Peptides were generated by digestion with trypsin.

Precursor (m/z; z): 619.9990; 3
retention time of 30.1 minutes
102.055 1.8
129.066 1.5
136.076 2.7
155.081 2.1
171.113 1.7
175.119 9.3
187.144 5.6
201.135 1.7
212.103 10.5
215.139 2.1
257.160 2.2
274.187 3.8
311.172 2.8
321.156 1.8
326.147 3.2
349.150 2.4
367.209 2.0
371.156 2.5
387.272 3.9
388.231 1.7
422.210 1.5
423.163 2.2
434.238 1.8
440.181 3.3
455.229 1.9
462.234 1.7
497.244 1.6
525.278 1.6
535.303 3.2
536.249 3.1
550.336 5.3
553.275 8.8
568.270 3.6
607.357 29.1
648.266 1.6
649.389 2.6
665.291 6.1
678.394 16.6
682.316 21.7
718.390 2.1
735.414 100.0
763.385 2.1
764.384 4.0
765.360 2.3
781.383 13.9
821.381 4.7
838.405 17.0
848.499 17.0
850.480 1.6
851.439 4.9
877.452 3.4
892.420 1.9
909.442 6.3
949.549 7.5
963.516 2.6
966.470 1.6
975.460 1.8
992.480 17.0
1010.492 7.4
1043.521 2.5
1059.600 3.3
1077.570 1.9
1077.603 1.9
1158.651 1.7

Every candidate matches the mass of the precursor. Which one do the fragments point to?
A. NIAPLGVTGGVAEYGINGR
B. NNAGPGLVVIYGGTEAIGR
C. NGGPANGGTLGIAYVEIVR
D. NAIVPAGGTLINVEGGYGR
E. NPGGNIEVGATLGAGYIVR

(E)

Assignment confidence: 99%
Assignments:
175.119 y1+
274.187 y2+
387.272 y3+
550.336 y4+
607.357 y5+
678.394 y6+
735.414 y7+
848.499 y8+
949.549 y9+
1077.603 y11+
212.103 b2+
326.147 b4+
553.275 b6+
682.316 b7+
781.383 b8+
838.405 b9+
909.442 b10+
1010.492 b11+
257.160 y2-NH3+
718.390 y7-NH3+
1059.600 y11-H2O+
423.163 b5-NH3+
536.249 b6-NH3+
665.291 b7-NH3+
821.381 b9-NH3+
892.420 b10-NH3+
992.480 b11-H2O+
525.278 a6+
129.066 int GA
155.081 int PG
171.113 int LG
187.144 int TL-CO
215.139 int TL
349.150 int GAGY
568.270 int PGGNIE
102.055 Imm-E
136.076 Imm-Y